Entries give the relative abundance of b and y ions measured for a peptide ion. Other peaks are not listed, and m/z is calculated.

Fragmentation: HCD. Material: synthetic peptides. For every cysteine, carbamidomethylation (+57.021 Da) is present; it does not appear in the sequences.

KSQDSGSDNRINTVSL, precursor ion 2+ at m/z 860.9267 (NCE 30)
[132.102,2] "y(1)", [216.134,13] "b(2)", [219.134,22] "y(2)", [318.202,3] "y(3)", [344.193,11] "b(3)", [419.250,1] "y(4)"
[459.220,48] "b(4)", [533.293,3] "y(5)", [538.242,6] "b(10)^2+", [546.252,8] "b(5)", [594.784,7] "b(11)^2+", [603.273,4] "b(6)"
[651.805,22] "b(12)^2+", [690.305,4] "b(7)", [702.329,45] "b(13)^2+", [751.863,100] "b(14)^2+", [753.363,2] "y(14)^2+", [795.379,49] "b(15)^2+"
[796.879,4] "y(15)^2+", [802.478,4] "y(7)", [805.332,31] "b(8)", [916.521,43] "y(8)", [919.375,2] "b(9)", [1031.548,6] "y(9)"
[1075.476,5] "b(10)", [1118.580,7] "y(10)", [1175.601,16] "y(11)", [1188.560,5] "b(11)", [1262.634,32] "y(12)", [1302.603,2] "b(12)"
[1377.661,9] "y(13)"

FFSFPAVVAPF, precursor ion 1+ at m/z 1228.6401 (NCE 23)
[263.139,4] "y(2)", [334.176,2] "y(3)", [382.176,1] "b(3)", [529.245,3] "b(4)", [626.297,1] "b(5)", [697.334,7] "b(6)"
[700.403,31] "y(7)", [796.403,34] "b(7)", [847.471,7] "y(8)", [895.471,51] "b(8)", [934.503,4] "y(9)", [966.508,100] "b(9)"
[1063.561,17] "b(10)"

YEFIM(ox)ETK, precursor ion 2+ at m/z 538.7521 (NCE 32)
[147.113,6] "y(1)", [248.160,13] "y(2)", [293.113,64] "b(2)", [319.165,1] "y(5)^2+", [377.203,8] "y(3)", [392.699,4] "y(6)^2+"
[440.182,8] "b(3)", [524.238,33] "y(4)", [637.323,28] "y(5)", [784.391,100] "y(6)", [913.434,28] "y(7)"

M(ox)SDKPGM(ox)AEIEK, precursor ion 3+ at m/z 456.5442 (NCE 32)
[147.113,100] "y(1)", [235.075,10] "b(2)", [276.155,40] "y(2)", [350.102,3] "b(3)", [368.681,5] "y(6)^2+", [389.239,54] "y(3)"
[425.675,2] "b(8)^2+", [445.718,68] "y(8)^2+", [490.197,7] "b(9)^2+", [509.766,45] "y(9)^2+", [518.282,41] "y(4)", [567.279,22] "y(10)^2+"
[589.319,65] "y(5)", [610.795,33] "y(11)^2+", [632.271,3] "b(6)", [736.355,7] "y(6)", [793.376,16] "y(7)", [890.429,98] "y(8)"
[979.386,3] "b(9)"

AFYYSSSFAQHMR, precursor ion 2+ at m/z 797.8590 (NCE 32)
[175.119,22] "y(1)", [219.113,39] "b(2)", [306.159,10] "y(2)", [382.176,27] "b(3)", [443.218,18] "y(3)", [525.743,8] "y(9)^2+"
[571.277,20] "y(4)", [607.275,10] "y(10)^2+", [642.314,23] "y(5)", [789.382,33] "y(6)", [876.414,24] "y(7)", [963.447,44] "y(8)"
[1050.479,100] "y(9)", [1213.542,39] "y(10)", [1376.605,16] "y(11)"

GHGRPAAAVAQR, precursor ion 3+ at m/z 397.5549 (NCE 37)
[175.119,96] "y(1)", [195.088,86] "b(2)", [204.609,12] "b(4)^2+", [253.135,9] "b(5)^2+", [288.654,13] "b(6)^2+", [303.178,21] "y(2)"
[324.172,13] "b(7)^2+", [359.691,10] "b(8)^2+", [374.215,94] "y(3)", [392.227,10] "y(8)^2+", [408.210,12] "b(4)", [409.225,4] "b(9)^2+"
[470.278,6] "y(9)^2+", [473.283,55] "y(4)", [498.789,100] "y(10)^2+", [544.320,53] "y(5)", [567.318,3] "y(11)^2+", [576.300,11] "b(6)"
[615.357,43] "y(6)", [647.337,18] "b(7)", [686.394,32] "y(7)", [718.374,22] "b(8)", [783.447,86] "y(8)", [817.443,4] "b(9)"

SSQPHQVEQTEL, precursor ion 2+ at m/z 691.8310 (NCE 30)
[132.102,22] "y(1)", [175.071,23] "b(2)", [261.145,22] "y(2)", [303.130,14] "b(3)", [362.192,36] "y(3)", [447.209,12] "b(8)^2+"
[511.239,38] "b(9)^2+", [537.242,14] "b(5)", [561.762,56] "b(10)^2+", [626.284,15] "b(11)^2+", [665.300,54] "b(6)", [764.369,88] "b(7)"
[893.411,100] "b(8)", [1021.470,71] "b(9)", [1080.532,27] "y(9)", [1122.517,38] "b(10)", [1251.560,12] "b(11)"

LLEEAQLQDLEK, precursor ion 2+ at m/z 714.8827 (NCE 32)
[147.113,18] "y(1)", [227.175,100] "b(2)", [276.155,13] "y(2)", [356.218,22] "b(3)", [389.239,19] "y(3)", [437.237,1] "y(7)^2+"
[472.756,2] "y(8)^2+", [485.261,10] "b(4)", [504.266,44] "y(4)", [601.799,1] "y(10)^2+", [632.325,43] "y(5)", [658.341,2] "y(11)^2+"
[684.356,5] "b(6)", [745.409,62] "y(6)", [797.440,2] "b(7)", [873.468,32] "y(7)", [944.505,64] "y(8)", [1040.526,2] "b(9)"
[1073.547,50] "y(9)", [1202.590,83] "y(10)", [1315.674,10] "y(11)"